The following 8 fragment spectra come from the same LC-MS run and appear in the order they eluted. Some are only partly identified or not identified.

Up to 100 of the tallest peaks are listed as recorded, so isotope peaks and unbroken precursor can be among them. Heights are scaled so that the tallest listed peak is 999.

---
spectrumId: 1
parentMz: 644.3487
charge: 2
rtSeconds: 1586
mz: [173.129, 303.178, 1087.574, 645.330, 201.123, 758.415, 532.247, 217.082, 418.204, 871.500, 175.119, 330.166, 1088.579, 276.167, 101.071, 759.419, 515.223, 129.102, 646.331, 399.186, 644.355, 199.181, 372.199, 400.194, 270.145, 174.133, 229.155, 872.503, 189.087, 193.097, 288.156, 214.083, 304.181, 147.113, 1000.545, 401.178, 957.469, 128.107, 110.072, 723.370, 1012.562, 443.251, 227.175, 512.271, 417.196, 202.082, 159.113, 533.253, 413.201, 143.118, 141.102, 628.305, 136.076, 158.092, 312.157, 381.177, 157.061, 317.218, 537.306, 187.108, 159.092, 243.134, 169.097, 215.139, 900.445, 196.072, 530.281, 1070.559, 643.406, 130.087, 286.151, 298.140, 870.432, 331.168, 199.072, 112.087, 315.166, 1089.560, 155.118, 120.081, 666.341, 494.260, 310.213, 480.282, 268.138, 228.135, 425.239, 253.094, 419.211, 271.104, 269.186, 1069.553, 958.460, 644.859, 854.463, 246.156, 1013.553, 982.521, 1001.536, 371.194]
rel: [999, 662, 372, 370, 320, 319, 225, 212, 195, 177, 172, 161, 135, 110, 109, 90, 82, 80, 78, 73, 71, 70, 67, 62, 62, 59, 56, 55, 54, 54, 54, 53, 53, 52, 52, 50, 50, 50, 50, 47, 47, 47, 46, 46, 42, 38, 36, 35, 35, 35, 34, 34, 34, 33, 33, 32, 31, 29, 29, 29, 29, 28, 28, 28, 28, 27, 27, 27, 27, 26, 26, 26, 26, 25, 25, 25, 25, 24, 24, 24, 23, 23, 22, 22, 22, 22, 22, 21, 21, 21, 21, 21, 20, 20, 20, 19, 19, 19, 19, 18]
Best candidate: TVSELLINN[+0.9840]GAR
ID confidence: confident, 99%
Other possibilities: none
Modifications: deamidation on N9 | Chemical formula: C54H94N16O20 | Theoretical neutral mass: 1286.6830 Da
Assignments: immonium R-17 = 112.087; y1-17 = 158.092; int. VS-28 = 159.113; int. VS-18 = 169.097; a2 = 173.129; a2 13C = 174.133; y1 = 175.119; int. VS = 187.108; int. SE-28 = 189.087; int. SE-18 = 199.072; int. LL-28 = 199.181; b2 = 201.123; int. EL-28 = 215.139; int. SE = 217.082; int. LL = 227.175; int. IN = 228.135; int. EL = 243.134; y2 = 246.156; b3-18 = 270.145; y3-17 = 286.151; b3 = 288.156; y3 = 303.178; y3 13C = 304.181; int. SEL-18 = 312.157; int. SEL = 330.166; int. SEL 13C = 331.168; b4-18 = 399.186; y4-18 = 400.194; y4-17 = 401.178; b4 = 417.196; y4 = 418.204; y4 13C = 419.211; int. SELL = 443.251; b5-18 = 512.271; y5-17 = 515.223; b5 = 530.281; y5 = 532.247; y5 13C = 533.253; y6-17 = 628.305; y7 = 758.415; y7 13C = 759.419; y8 = 871.500; y8 13C = 872.503; y9 = 1000.545; y10 = 1087.574; y10 13C = 1088.579

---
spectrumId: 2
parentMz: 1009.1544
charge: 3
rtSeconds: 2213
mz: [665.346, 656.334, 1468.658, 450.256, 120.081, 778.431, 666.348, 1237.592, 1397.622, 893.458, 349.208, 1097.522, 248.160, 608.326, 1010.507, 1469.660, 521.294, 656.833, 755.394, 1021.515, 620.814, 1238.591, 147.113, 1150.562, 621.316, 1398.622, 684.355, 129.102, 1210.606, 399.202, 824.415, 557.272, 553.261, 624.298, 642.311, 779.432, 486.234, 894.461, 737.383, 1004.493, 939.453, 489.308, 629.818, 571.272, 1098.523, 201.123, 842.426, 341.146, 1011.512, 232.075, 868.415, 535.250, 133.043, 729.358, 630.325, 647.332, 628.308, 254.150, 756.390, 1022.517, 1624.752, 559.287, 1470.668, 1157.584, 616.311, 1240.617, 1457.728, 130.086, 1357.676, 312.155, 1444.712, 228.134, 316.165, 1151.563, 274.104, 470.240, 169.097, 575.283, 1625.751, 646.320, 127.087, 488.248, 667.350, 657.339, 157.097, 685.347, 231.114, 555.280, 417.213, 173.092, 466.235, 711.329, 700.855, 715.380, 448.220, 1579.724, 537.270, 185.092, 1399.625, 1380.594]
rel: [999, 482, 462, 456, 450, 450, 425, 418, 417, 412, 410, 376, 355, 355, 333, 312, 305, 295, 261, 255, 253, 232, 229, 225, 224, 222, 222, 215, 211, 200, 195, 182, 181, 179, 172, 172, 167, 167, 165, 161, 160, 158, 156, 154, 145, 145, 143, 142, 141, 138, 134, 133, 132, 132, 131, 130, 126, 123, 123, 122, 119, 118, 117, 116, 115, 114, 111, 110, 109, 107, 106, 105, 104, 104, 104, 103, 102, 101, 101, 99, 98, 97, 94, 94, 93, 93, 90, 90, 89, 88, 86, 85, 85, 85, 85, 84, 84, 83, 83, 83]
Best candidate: ISEGPSLASPAFTAAGVAC[+57.0215]SEQDLGSATTTK with an M+1 precursor
ID confidence: confident, 99%
Other possibilities: none
Modifications: carbamidomethylation on C19 | Chemical formula: C127H206N34O49S | Theoretical neutral mass: 3023.4394 Da
Assignments: immonium F = 120.081; y1-18 = 129.102; y1-17 = 130.086; immonium C(cam) = 133.043; y1 = 147.113; int. GV = 157.097; int. PA = 169.097; int. TA = 173.092; int. PS = 185.092; b2 = 201.123; int. AGV = 228.134; int. AC[+57.0215] = 232.075; y2 = 248.160; int. SEG = 274.104; b3-18 = 312.155; int. PAF = 316.165; y3 = 349.208; int. PAFT = 417.213; y4 = 450.256; int. PAFTA = 488.248; y5 = 521.294; b6-18 = 553.261; int. PAFTAA = 559.287; b6 = 571.272; y6 = 608.326; y7-18 = 647.332; y7 = 665.346; y7 13C = 666.348; y7 13C2 = 667.350; b7 = 684.355; b8-18 = 737.383; b8 = 755.394; b8 13C = 756.390; y8 = 778.431; y8 13C = 779.432; b9-18 = 824.415; b9 = 842.426; y9 = 893.458; y9 13C = 894.461; y10-17 = 1004.493; y10 = 1021.515; y10 13C = 1022.517; y11 = 1150.562; y11 13C = 1151.563; b12 = 1157.584; y12 = 1237.592; y12 13C = 1238.591; b13-18 = 1240.617; y13-17 = 1380.594; y13 = 1397.622; y13 13C = 1398.622; y13 13C2 = 1399.625; b16 = 1457.728; y14 = 1468.658; y14 13C = 1469.660; y14 13C2 = 1470.668; y16 = 1624.752; y16 13C = 1625.751

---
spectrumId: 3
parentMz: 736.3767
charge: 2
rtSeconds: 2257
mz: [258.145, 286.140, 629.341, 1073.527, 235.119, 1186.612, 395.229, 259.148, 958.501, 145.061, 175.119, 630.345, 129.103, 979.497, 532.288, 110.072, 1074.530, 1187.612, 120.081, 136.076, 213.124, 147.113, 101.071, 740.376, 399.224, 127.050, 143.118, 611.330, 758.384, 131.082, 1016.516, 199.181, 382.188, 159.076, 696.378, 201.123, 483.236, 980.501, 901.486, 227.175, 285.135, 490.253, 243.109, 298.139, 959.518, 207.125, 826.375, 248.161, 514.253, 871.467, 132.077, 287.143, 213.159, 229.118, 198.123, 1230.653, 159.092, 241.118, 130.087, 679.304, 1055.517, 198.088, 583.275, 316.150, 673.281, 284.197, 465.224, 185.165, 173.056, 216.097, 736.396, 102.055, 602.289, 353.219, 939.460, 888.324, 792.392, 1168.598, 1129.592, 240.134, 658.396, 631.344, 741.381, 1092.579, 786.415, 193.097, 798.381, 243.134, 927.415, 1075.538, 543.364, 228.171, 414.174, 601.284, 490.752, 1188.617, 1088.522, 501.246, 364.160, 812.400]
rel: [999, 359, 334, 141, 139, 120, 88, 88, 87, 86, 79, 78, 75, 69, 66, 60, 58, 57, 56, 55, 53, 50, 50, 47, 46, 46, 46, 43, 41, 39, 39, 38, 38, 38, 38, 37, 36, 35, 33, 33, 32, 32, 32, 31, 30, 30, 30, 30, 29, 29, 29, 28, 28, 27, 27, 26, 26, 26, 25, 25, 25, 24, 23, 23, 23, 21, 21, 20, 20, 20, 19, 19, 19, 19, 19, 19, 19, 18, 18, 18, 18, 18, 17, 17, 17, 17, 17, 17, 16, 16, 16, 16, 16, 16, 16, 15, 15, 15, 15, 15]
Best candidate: [+57.0215]-DILDSIEPHFTK
ID confidence: possible, 40%
Other possibilities: [+57.0215]-DLLDSIEPHFTK [possible, 40%]; D[+57.0215]ILDSIEPHFTK [unlikely, 5%]
Assignments under the best match: immonium E = 102.055; immonium H = 110.072; immonium F = 120.081; y1-18 = 129.103; y1-17 = 130.087; a1 = 145.061; y1 = 147.113; b1 = 173.056; int. IL-28 = 199.181; int. SI = 201.123; int. PH-28 = 207.125; int. IL = 227.175; int. LD = 229.118; int. PH = 235.119; int. IE = 243.134; y2 = 248.161; a2 = 258.145; a2 13C = 259.148; int. HF = 285.135; b2 = 286.140; b2 13C = 287.143; int. LDS-18 = 298.139; int. LDS = 316.150; int. EPH = 364.160; int. PHF = 382.188; y3 = 395.229; b3 = 399.224; int. PHFT = 483.236; b4 = 514.253; y4 = 532.288; b5-18 = 583.275; b5 = 601.284; y5-18 = 611.330; y5 = 629.341; y5 13C = 630.345; y5 13C2 = 631.344; y6-18 = 740.376; y6-18 13C = 741.381; y6 = 758.384; y7 = 871.467; y8 = 958.501; y9-18 = 1055.517; y9 = 1073.527; y9 13C = 1074.530; y9 13C2 = 1075.538; y10-18 = 1168.598; y10 = 1186.612; y10 13C = 1187.612; y10 13C2 = 1188.617

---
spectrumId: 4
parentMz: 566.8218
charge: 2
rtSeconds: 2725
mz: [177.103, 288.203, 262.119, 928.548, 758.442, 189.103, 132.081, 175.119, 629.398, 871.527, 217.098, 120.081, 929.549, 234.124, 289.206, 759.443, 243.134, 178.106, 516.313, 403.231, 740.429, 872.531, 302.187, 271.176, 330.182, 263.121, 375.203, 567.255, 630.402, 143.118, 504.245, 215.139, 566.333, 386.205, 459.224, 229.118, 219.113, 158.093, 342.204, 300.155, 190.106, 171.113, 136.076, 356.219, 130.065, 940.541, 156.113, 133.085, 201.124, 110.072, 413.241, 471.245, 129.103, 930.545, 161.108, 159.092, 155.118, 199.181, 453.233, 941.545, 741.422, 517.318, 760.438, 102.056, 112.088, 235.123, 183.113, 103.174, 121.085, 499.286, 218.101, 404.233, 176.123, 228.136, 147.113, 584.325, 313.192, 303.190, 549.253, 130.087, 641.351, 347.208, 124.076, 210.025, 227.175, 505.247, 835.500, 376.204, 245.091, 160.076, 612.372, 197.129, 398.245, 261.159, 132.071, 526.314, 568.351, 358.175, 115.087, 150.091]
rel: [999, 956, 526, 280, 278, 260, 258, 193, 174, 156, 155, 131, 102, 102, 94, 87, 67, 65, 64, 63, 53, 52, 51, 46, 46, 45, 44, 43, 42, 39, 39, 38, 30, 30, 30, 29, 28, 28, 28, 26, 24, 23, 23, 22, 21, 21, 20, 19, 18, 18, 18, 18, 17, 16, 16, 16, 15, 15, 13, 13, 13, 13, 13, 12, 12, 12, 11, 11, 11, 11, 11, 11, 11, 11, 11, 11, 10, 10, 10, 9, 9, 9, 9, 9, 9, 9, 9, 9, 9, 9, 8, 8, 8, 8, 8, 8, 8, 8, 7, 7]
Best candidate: [+57.0215]-FGIELIDIR
ID confidence: probable, 90%
Other possibilities: none
Modifications: carbamidomethylation on the N-terminus | Chemical formula: C52H85N13O15 | Theoretical neutral mass: 1131.6288 Da
Assignments: immonium E = 102.056; immonium R-17 = 112.088; immonium F = 120.081; immonium F 13C = 121.085; int. GI-28 = 143.118; y1-17 = 158.093; int. GI = 171.113; y1 = 175.119; y1 13C = 176.123; a1 = 177.103; a1 13C = 178.106; int. LI-28 = 199.181; int. ID-28 = 201.124; int. IE-28 = 215.139; int. LI = 227.175; int. ID = 229.118; a2 = 234.124; int. IE = 243.134; b2 = 262.119; b2 13C = 263.121; y2-17 = 271.176; y2 = 288.203; y2 13C = 289.206; int. GIE = 300.155; int. LID = 342.204; a3 = 347.208; int. IEL = 356.219; b3 = 375.203; b3 13C = 376.204; y3-17 = 386.205; y3 = 403.231; y3 13C = 404.233; int. GIEL = 413.241; int. ELID = 471.245; y4-17 = 499.286; b4 = 504.245; b4 13C = 505.247; y4 = 516.313; y4 13C = 517.318; y5-17 = 612.372; y5 = 629.398; y5 13C = 630.402; y6-18 = 740.429; y6-17 = 741.422; y6 = 758.442; y6 13C = 759.443; y7 = 871.527; y7 13C = 872.531; y8 = 928.548; y8 13C = 929.549; y8 13C2 = 930.545

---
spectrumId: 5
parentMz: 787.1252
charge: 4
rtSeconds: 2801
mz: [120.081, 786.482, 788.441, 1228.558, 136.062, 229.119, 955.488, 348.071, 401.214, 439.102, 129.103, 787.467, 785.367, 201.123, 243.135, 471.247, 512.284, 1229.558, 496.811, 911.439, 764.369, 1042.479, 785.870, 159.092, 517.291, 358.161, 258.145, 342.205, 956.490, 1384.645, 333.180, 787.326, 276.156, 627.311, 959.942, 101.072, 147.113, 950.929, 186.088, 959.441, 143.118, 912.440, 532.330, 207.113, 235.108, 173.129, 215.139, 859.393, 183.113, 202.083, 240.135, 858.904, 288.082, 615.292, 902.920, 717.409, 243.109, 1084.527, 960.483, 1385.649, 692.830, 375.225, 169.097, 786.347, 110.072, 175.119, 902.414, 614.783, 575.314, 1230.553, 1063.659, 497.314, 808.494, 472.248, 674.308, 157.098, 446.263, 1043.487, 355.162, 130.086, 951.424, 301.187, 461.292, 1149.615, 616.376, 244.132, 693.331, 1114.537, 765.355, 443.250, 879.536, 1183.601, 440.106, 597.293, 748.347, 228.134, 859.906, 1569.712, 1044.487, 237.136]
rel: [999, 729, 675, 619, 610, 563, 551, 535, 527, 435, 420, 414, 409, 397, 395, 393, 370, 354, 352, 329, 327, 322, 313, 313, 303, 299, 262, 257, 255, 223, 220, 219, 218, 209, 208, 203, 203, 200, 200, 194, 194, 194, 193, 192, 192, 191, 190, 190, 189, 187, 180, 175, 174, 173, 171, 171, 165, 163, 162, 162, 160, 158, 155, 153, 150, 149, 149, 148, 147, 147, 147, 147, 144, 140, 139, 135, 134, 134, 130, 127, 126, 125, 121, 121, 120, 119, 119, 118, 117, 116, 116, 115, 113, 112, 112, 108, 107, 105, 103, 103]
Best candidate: LDLELSGVDDGLNSFGQGVWMFHDHVEK with an M+1 precursor
ID confidence: likely, 70%
Other possibilities: IDLELSGVDDGLNSFGQGVWMFHDHVEK with an M+1 precursor [unlikely, 30%]
Assignments under the best match: immonium Q = 101.072; immonium H = 110.072; immonium F = 120.081; y1-18 = 129.103; y1-17 = 130.086; y1 = 147.113; int. GV = 157.098; immonium W = 159.092; int. GQ = 186.088; a2 = 201.123; int. NS = 202.083; int. SF-28 = 207.113; int. LE-28 = 215.139; int. LN = 228.134; b2 = 229.119; int. SF = 235.108; int. HV = 237.136; int. GQG = 243.109; int. LE = 243.135; int. SGV = 244.132; y2-18 = 258.145; y2 = 276.156; int. DDG = 288.082; b3 = 342.205; int. DLE = 358.161; y3 = 375.225; a4 = 443.250; b4 = 471.247; b4 13C = 472.248; y4 = 512.284; y9(2+) = 614.783; y5 = 627.311; y11(2+) = 692.830; y11(2+) 13C = 693.331; y12-17(2+) = 748.347; y6 = 764.369; y13(2+) = 785.367; y13(2+) 13C = 785.870; y14(2+) = 858.904; y15(2+) = 902.414; y15(2+) 13C = 902.920; y7 = 911.439; y7 13C = 912.440; y16-17(2+) = 950.929; y16-17(2+) 13C = 951.424; y16(2+) = 959.441; y16(2+) 13C = 959.942; y8 = 1042.479; y8 13C = 1043.487; y8 13C2 = 1044.487; b11 = 1114.537; y9 = 1228.558; y9 13C = 1229.558; y9 13C2 = 1230.553; y11 = 1384.645; y11 13C = 1385.649

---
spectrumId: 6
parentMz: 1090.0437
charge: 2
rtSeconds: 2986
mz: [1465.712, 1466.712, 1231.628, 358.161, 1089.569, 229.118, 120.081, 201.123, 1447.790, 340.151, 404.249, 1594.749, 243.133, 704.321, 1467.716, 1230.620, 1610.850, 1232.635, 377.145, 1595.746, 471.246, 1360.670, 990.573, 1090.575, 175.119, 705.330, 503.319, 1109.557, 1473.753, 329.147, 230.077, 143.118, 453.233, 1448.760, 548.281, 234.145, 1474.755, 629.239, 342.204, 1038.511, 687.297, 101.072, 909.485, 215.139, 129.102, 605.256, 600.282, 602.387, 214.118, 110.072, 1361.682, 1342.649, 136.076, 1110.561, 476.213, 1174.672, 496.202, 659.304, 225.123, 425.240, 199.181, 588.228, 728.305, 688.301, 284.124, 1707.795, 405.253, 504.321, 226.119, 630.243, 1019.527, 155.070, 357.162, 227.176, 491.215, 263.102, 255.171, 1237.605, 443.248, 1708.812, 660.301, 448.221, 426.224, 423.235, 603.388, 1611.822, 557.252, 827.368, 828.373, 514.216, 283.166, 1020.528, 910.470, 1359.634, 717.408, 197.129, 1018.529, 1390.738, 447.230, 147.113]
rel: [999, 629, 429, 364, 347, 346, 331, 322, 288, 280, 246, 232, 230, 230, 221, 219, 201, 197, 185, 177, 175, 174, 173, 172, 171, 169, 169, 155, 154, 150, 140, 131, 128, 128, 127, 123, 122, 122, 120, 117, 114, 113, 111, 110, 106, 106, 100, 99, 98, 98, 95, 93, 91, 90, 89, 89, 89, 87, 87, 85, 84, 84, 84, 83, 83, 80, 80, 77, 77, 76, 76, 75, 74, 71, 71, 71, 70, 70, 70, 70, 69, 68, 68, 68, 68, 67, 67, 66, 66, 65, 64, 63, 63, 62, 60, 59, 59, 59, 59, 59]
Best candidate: ELDLLEPMQAEFTLTSGQR with an M+1 precursor
ID confidence: confident, 99%
Other possibilities: none
Modifications: none | Chemical formula: C94H152N24O33S | Theoretical neutral mass: 2177.0674 Da
Assignments: immonium Q = 101.072; immonium F = 120.081; y1 = 175.119; a2 = 215.139; b2-18 = 225.123; b2 = 243.133; int. QAE = 329.147; b3-18 = 340.151; int. LDL = 342.204; b3 = 358.161; a4 = 443.248; y4 = 447.230; b4-18 = 453.233; b4 = 471.246; int. QAEF = 476.213; y5 = 548.281; y8 = 909.485; y9 = 1038.511; y10 = 1109.557; y10 13C = 1110.561; y11 = 1237.605; y13 = 1465.712; y13 13C = 1466.712; y13 13C2 = 1467.716; y14 = 1594.749; y14 13C = 1595.746

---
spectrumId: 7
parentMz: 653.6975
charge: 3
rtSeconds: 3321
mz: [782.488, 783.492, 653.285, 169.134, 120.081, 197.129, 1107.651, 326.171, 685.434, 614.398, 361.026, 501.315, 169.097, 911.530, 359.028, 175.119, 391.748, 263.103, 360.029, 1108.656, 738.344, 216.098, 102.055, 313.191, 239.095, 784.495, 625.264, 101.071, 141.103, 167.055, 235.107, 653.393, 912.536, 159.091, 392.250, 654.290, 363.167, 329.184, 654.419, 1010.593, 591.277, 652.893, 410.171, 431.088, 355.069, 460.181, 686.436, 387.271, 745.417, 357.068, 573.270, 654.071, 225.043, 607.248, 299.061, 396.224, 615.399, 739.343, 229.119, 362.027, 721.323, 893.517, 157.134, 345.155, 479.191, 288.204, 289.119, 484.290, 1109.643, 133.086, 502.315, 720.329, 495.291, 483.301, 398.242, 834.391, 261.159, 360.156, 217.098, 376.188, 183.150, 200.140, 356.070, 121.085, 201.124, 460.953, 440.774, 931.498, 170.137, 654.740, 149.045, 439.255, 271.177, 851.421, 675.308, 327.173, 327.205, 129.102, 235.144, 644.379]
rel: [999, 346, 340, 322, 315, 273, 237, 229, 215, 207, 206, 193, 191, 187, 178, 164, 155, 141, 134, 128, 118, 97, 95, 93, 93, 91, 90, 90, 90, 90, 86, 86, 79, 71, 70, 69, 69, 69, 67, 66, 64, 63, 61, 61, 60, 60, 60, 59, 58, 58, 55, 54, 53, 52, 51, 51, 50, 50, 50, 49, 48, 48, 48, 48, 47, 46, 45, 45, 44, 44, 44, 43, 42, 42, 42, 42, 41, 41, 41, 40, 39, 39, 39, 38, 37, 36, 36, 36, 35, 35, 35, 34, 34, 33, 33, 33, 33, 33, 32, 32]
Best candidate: FDFSQILPVEPAINVIR with an M+1 precursor
ID confidence: confident, 99%
Other possibilities: none
Modifications: none | Chemical formula: C92H144N22O25 | Theoretical neutral mass: 1957.0673 Da
Assignments: immonium Q = 101.071; immonium E = 102.055; immonium F = 120.081; immonium F 13C = 121.085; int. PA-28 = 141.103; int. PA = 169.097; int. PV-28 = 169.134; int. PV-28 13C = 170.137; y1 = 175.119; int. PV = 197.129; int. VE-28 = 201.124; int. SQ = 216.098; int. VE = 229.119; a2 = 235.107; b2 = 263.103; y2-17 = 271.177; y2 = 288.204; int. PVE = 326.171; int. PVE 13C = 327.173; int. INV = 327.205; int. SQI = 329.184; int. FSQ-18 = 345.155; int. FSQ = 363.167; y3 = 387.271; y7(2+) = 391.748; y7(2+) 13C = 392.250; int. PAIN = 396.224; int. AINV = 398.242; b3 = 410.171; int. LPVE = 439.255; b4-18 = 479.191; y4-18 = 483.301; y4-17 = 484.290; int. PAINV = 495.291; y4 = 501.315; y4 13C = 502.315; b5-18 = 607.248; y5 = 614.398; y5 13C = 615.399; b5 = 625.264; y6 = 685.434; y6 13C = 686.436; b6-18 = 720.329; b6-17 = 721.323; b6 = 738.344; b6 13C = 739.343; y7 = 782.488; y7 13C = 783.492; y7 13C2 = 784.495; b7 = 851.421; y8-18 = 893.517; y8 = 911.530; y8 13C = 912.536; y9 = 1010.593; y10 = 1107.651; y10 13C = 1108.656

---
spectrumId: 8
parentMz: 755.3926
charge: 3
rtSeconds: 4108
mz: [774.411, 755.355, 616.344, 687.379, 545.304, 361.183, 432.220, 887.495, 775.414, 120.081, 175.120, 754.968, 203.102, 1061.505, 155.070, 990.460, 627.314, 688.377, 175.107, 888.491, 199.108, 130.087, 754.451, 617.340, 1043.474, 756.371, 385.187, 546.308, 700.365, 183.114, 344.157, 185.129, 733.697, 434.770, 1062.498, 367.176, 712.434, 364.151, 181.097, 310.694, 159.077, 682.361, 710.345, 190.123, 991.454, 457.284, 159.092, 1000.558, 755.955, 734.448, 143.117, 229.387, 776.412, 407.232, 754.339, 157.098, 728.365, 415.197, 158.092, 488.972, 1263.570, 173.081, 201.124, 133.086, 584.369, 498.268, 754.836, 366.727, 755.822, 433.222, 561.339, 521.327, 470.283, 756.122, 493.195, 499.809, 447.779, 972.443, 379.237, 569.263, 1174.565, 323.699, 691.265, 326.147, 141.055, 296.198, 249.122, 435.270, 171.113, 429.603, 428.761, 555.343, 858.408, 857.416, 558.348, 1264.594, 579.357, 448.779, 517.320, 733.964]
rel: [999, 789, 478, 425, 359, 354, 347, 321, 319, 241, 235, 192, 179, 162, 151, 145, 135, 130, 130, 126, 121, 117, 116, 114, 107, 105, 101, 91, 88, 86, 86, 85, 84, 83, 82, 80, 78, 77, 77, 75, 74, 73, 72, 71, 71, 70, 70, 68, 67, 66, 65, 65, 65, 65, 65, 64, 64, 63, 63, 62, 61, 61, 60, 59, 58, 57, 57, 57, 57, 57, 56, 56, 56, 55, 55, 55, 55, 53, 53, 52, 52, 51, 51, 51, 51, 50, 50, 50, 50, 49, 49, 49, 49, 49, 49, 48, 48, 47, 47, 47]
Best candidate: TTPTWIETFDALLSAAIAGER with an M+1 precursor
ID confidence: confident, 99%
Other possibilities: none
Modifications: none | Chemical formula: C102H159N25O33 | Theoretical neutral mass: 2262.1532 Da
Assignments: immonium F = 120.081; y1-17 = 158.092; int. SA = 159.077; immonium W = 159.092; int. TP-28 = 171.113; a2 = 175.107; y1 = 175.120; y3(2+) = 181.097; int. LS-18 = 183.114; int. AL = 185.129; int. TP = 199.108; int. LS = 201.124; b2 = 203.102; int. TF = 249.122; y3-17 = 344.157; y3 = 361.183; int. TFD = 364.151; int. PTW-18 = 367.176; int. PTW = 385.187; y4-17 = 415.197; y4 = 432.220; y4 13C = 433.222; int. ETFD = 493.195; int. PTWI = 498.268; y5 = 545.304; y5 13C = 546.308; y6 = 616.344; int. PTWIE = 627.314; b6-18 = 682.361; y7 = 687.379; y7 13C = 688.377; b6 = 700.365; int. PTWIET = 728.365; y8 = 774.411; y8 13C = 775.414; y8 13C2 = 776.412; y9 = 887.495; y9 13C = 888.491

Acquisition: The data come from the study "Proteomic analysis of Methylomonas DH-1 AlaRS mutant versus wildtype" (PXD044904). The sample material stems from Methylomonas sp. The study asks why a single-point mutation (L219M) in alanyl-tRNA synthetase raises lactate tolerance in the methanotroph Methylomonas sp. DH-1. Whole-cell proteomes of strains carrying wild-type AlaRS or AlaRS L219M were compared under normal growth and lactate stress. Cell lysate proteins (100 µg) in TEAB reduced with DTT, alkylated with IAA, trypsin-digested, desalted on Oasis HLB; nanoLC on PepMap C18 50 cm, 130 min gradient; Q Exactive Plus positive mode, data-dependent top 12. Sample conditions: strain: DH-1; material: cells; medium: nitrate mineral salts medium with 20% methane. Proteins were proteolysed with trypsin. Setup: Q Exactive Plus, HCD.